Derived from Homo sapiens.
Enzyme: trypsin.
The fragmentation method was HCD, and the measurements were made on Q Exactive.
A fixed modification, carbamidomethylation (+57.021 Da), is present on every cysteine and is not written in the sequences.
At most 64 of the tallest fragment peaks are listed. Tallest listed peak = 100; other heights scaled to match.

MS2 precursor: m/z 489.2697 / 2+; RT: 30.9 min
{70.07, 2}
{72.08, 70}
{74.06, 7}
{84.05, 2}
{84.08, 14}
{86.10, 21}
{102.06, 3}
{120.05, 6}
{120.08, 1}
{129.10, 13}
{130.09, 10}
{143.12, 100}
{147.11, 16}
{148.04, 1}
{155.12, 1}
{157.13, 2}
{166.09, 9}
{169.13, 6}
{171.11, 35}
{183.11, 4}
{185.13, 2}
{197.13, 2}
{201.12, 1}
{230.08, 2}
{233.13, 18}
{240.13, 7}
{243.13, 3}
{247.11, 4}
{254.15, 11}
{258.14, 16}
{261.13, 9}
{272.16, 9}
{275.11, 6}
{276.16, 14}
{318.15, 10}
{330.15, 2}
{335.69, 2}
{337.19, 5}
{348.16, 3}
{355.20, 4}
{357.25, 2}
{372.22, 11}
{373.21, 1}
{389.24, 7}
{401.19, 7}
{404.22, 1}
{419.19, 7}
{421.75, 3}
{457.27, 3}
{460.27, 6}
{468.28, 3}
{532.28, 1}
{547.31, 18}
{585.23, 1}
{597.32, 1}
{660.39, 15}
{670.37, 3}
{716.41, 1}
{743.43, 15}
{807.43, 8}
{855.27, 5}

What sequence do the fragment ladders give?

Taking the precursor at m/z 489.2697 with its charge of 2+, we get a neutral mass of 976.525 Da.

y series, C-terminal end first, starting from the mass of water plus a proton (19.018):
y1 147.11: +128.09 = K
y2 276.16: +129.05 = E
y3 389.24: +113.08 = L/I
y4 460.27: +71.03 = A
y5 547.31: +87.04 = S
y6 660.39: +113.08 = L/I
y7 807.43: +147.04 = M(+15.99)
Remainder from the last y ion to MH+: 170.10 = maybe A + V, or G + L/I; order not shown

Start at 1.007 (a proton) and follow the b series from the N-terminus:
b2 171.11: +170.10 = maybe A + V, or G + L/I; order not shown
b3 318.15: +147.04 = M(+15.99)

Combined: [gap 170.10]M[+15.9949]LSALEK. These steps give only the mass of each gap. L stands for leucine or isoleucine, which have the same mass.

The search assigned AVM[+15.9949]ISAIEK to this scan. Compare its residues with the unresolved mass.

The gap of 170.10 is AV, calculated 170.106.
Peptide mass: 976.526 Da (calculated).

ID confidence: 0.99
What each peak is:
143.12	a2
72.08	V immonium
171.11	b2
86.10	L/I immonium
547.31	y5
233.13	int M[+15.9949]I-28
147.11	y1
258.14	y2-18
660.39	y6
743.43	y7-64
84.08	K-17 immonium
276.16	y2
129.10	y1-18
372.22	y7-64(2+)
254.15	b3-64
318.15	b3
130.09	y1-17
261.13	int M[+15.9949]I
272.16	int ISA
807.43	y7
389.24	y3
419.19	int M[+15.9949]ISA
460.27	y4
183.11	int IS-18
247.11	int VM[+15.9949]
102.06	E immonium
457.27	prec-64(2+)
348.16	int M[+15.9949]IS
243.13	int IE
157.13	int AI-28
330.15	int M[+15.9949]IS-18
84.05	E-18 immonium
185.13	int AI
201.12	int IS
404.22	y7(2+)